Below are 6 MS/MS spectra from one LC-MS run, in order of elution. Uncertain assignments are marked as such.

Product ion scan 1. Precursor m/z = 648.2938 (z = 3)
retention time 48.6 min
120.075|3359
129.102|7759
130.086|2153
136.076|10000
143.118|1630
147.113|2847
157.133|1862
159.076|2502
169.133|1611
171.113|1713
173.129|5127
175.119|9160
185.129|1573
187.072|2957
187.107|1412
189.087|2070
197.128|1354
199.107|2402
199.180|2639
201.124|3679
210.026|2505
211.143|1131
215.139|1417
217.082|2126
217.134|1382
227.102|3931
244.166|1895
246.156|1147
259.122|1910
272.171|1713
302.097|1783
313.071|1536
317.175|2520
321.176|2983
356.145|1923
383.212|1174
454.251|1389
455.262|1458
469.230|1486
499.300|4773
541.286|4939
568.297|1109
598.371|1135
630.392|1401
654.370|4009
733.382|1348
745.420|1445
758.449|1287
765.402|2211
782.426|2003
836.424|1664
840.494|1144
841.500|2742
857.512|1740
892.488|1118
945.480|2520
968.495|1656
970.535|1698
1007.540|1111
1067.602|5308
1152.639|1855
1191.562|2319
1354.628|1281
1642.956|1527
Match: TSN(deam)GEVYDMYQLSAAHR (confidence 0.90)
Elemental formula: C82H123N23O30S
Precursor error: +3.5 ppm
Matched intensity: 29%
Bond coverage: 10 of 16
Labelled peaks:
  136.076 Y immonium
  175.119 y1
  189.087 b2
  302.097 internal N(deam)GE
  383.212 y3
  454.251 y4
  541.286 y5
  654.370 y6
  765.402 y7-NH3
  782.426 y7
  945.480 y8
  1191.562 y10
  1354.628 y11

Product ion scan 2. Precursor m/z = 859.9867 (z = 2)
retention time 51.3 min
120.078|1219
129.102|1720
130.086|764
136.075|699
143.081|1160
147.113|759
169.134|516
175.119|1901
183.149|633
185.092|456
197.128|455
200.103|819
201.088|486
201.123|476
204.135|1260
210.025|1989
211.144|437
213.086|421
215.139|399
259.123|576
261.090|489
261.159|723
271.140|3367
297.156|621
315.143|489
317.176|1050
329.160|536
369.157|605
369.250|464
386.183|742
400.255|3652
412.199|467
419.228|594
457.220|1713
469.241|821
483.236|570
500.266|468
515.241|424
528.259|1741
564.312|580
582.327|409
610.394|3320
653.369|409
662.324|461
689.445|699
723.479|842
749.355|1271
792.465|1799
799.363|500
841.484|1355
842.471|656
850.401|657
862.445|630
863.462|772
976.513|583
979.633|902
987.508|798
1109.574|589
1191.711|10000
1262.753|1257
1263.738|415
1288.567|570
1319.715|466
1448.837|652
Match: AAQWAPN(deam)AGKLPLPVGK (confidence 0.98)
Elemental formula: C80H127N21O21
Precursor error: +4.2 ppm
Matched intensity: 61%
Bond coverage: 10 of 16
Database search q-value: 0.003
Labelled peaks:
  129.102 y1-H2O
  130.086 y1-NH3
  143.081 b2
  147.113 y1
  169.134 internal PV-CO
  183.149 internal LP-CO
  185.092 internal PN(deam)-CO
  197.128 internal PV
  200.103 internal AQ
  204.135 y2
  211.144 internal LP
  213.086 internal PN(deam)
  271.140 b3
  315.143 internal QW
  386.183 internal AQW
  400.255 y4
  457.220 b4
  469.241 internal PN(deam)AGK
  483.236 internal QWAP
  528.259 b5
  582.327 internal PN(deam)AGKL
  610.394 y6
  723.479 y7
  979.633 y10
  1109.574 b11
  1191.711 y12
  1262.753 y13
  1319.715 b13
  1448.837 y14

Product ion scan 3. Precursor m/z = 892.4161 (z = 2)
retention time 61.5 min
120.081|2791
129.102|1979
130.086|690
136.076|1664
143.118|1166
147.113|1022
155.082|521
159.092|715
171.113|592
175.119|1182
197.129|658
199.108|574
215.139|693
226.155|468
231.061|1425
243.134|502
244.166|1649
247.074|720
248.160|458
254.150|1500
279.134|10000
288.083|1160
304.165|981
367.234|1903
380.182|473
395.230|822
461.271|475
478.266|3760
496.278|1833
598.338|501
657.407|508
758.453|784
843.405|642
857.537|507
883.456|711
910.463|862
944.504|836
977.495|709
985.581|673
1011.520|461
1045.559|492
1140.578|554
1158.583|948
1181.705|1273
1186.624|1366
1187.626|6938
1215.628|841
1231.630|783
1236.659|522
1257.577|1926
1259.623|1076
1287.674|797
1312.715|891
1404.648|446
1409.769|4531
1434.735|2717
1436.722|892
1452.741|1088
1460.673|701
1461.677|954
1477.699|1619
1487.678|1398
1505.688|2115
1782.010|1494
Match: MDTPELRPTTDFTPY (confidence 0.85) / other (confidence 0.15)
Elemental formula: C79H118N18O27S
Precursor error: +2.4 ppm
Matched intensity: 29%
Bond coverage: 6 of 14
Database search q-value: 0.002
Termini: one end was not made by the enzyme
Labelled peaks:
  120.081 F immonium
  136.076 Y immonium
  247.074 b2
  279.134 y2
  380.182 y3
  843.405 b7
  1257.577 b11
  1404.648 b12
  1436.722 y12
  1477.699 a13
  1487.678 b13-H2O
  1505.688 b13

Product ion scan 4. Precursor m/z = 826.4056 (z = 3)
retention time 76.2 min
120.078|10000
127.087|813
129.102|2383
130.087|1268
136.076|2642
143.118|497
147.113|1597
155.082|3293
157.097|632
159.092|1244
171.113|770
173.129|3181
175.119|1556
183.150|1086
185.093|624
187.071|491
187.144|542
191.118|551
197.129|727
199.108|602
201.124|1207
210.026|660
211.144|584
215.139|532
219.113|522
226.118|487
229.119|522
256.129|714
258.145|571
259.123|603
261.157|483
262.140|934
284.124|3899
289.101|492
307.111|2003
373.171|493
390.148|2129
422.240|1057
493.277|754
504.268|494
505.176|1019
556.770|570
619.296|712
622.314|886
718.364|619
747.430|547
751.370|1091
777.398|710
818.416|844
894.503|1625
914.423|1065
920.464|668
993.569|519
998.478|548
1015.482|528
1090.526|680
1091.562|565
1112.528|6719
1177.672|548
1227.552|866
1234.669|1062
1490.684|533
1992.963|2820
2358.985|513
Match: LIDHYTKMFTDPTYEEAFQK (confidence 0.90)
Elemental formula: C114H165N25O35S
Precursor error: +13.3 ppm
Matched intensity: 40%
Bond coverage: 9 of 19
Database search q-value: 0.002
Termini: one end was not made by the enzyme
Labelled peaks:
  120.078 F immonium
  129.102 y1-H2O
  130.087 y1-NH3
  136.076 Y immonium
  147.113 y1
  258.145 y2-NH3
  422.240 y3
  493.277 y4
  556.770 y9++
  622.314 y5
  751.370 y6
  914.423 y7
  1015.482 y8
  1112.528 y9
  1227.552 y10

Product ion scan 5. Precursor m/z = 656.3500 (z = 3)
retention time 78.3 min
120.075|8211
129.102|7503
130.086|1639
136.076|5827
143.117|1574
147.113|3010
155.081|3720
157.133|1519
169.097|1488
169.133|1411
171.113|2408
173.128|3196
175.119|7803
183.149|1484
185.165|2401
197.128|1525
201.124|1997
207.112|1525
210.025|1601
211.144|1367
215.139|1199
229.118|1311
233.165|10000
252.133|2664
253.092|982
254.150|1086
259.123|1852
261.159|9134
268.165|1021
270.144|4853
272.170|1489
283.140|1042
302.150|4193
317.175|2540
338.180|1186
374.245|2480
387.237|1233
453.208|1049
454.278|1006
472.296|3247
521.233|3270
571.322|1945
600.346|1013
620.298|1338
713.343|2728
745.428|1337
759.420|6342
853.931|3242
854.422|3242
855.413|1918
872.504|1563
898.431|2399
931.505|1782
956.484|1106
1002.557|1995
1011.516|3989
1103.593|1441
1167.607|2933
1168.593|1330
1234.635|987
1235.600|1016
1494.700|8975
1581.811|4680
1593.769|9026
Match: IFLVGVVPEEELVSSGDR and a sodium ion in place of a proton (+21.982 Da), position not fixed by the fragments (confidence 0.35) / other (confidence 0.65)
Labelled peaks:
  175.119 y1
  233.165 a2
  261.159 b2
  374.245 b3
  521.233 y5
  620.298 y6
  853.931 y16++
  1234.635 b11
  1494.700 y14
  1593.769 y15

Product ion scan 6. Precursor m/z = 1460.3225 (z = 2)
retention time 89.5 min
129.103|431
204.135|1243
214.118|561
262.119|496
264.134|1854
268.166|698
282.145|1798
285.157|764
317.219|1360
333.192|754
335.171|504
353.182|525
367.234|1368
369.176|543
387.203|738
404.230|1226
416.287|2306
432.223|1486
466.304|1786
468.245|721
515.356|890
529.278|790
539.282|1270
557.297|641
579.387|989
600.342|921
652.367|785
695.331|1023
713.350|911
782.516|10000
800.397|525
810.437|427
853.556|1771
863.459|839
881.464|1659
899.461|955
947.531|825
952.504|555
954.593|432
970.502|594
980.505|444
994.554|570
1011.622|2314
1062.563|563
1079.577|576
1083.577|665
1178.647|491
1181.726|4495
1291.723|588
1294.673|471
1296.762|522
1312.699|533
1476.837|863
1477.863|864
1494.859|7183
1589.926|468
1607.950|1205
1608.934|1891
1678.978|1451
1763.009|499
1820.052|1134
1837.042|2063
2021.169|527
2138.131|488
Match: FGGVAPTTS(-h2o)VALGTALPTDGIGTAPGLVVIGK (confidence 0.35) / FGGVAPT(-h2o)TSVALGTALPTDGIGTAPGLVVIGK (confidence 0.25) / FGGVAPTT(-h2o)SVALGTALPTDGIGTAPGLVVIGK (confidence 0.25)
Labelled peaks (first sequence):
  129.103 y1-H2O
  204.135 y2
  214.118 internal GGV
  262.119 b3
  268.166 internal VAP
  285.157 internal GGVA
  317.219 y3
  367.234 internal PGLV
  369.176 internal PTTS(-h2o)
  404.230 a5
  416.287 y4
  432.223 b5
  466.304 internal PGLVV
  468.245 internal PTTS(-h2o)V
  515.356 y5
  529.278 b6
  539.282 internal PTTS(-h2o)VA
  579.387 internal PGLVVI
  782.516 y8
  800.397 b9
  853.556 y9
  881.464 b10-H2O
  899.461 b10
  954.593 y10
  970.502 b11
  1011.622 y11
  1083.577 b12
  1181.726 y13
  1294.673 b15-H2O
  1296.762 y14
  1312.699 b15
  1476.837 y16-H2O
  1494.859 y16
  1589.926 y17-H2O
  1607.950 y17
  1678.978 y18
  1763.009 y19-NH3
  1837.042 y20
  2021.169 y22
  2138.131 b24

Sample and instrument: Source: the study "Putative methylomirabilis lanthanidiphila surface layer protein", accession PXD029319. Taxonomy: Candidatus Methylomirabilis lanthanidiphila. The study asks what gives Methylomirabilis lanthanidiphila its polygonal cell shape and identifies its surface layer (S-layer) protein. S-layer patches were enriched from an anaerobic methane-oxidizing bioreactor enrichment culture by SDS boiling and ultracentrifugation, then digested in solution and analysed by shotgun proteomics, including a check for glycosylation. SDS-boiled, ultracentrifuged S-layer enrichment; urea denaturation, DTT/iodoacetamide, trypsin or chymotrypsin digestion, Oasis HLB desalting; nanoLC C18 gradient, Q Exactive Plus, Top10 DDA. Protease: trypsin.